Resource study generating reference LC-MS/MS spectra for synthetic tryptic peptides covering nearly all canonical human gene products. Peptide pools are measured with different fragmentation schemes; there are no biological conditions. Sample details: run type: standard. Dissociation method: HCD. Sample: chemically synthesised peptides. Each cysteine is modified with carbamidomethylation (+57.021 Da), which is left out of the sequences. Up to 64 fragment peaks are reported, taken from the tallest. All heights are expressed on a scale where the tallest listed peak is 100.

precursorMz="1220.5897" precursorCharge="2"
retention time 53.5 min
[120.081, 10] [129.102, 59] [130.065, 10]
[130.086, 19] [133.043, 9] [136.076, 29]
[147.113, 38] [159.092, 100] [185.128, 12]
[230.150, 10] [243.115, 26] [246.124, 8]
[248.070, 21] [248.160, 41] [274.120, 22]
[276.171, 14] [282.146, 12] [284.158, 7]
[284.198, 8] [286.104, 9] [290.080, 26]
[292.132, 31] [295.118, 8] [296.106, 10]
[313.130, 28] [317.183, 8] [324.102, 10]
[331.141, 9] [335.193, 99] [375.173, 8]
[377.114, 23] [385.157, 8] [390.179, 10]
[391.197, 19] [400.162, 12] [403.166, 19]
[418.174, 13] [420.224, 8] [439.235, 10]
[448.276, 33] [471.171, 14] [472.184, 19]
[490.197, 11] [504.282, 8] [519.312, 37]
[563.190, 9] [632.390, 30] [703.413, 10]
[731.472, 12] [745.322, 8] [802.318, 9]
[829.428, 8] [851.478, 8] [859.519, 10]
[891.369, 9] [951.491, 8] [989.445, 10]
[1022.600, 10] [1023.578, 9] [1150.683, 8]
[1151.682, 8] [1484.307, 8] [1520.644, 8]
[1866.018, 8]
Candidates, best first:
- GSWSCELCYFKYQVLAISTK: 0.99
Modified residues: only the fixed ones
Formula: C111H166N26O32S2
Precursor mass error: +1.9 ppm
Stretches of unproven order: G1-W3, C5-F10
Annotated peaks:
- 147.11: y1
- 248.16: y2
- 335.19: y3
- 448.28: y4
- 519.31: y5
- 632.39: y6
- 731.47: y7
- 859.52: y8
- 1022.60: y9
- 1150.68: y10
- 331.14: b3
- 418.17: b4
- 129.10: y1-H2O
- 130.09: y1-NH3
- 230.15: y2-H2O
- 317.18: y3-H2O
- 313.13: b3-H2O
- 400.16: b4-H2O
- 802.32: b7-H2O
- 390.18: a4
- 185.13: int(LA)
- 246.12: int(SW-CO)
- 248.07: int(SC)
- 274.12: int(SW)
- 276.17: int(FK)
- 284.20: int(VLA)
- 290.08: int(CE)
- 292.13: int(YQ)
- 296.11: int(CY-CO)
- 324.10: int(CY)
- 377.11: int(SCE)
- 385.16: int(CEL-H2O)
- 391.20: int(YQV)
- 403.17: int(CEL)
- 420.22: int(KYQ)
- 439.24: int(YFK)
- 471.17: int(CYF)
- 490.20: int(SCEL)
- 504.28: int(YQVL)
- 563.19: int(WSCE)
- 120.08: immonium F
- 133.04: immonium C(cam)
- 136.08: immonium Y
- 159.09: immonium W
- 1151.68: y10 13C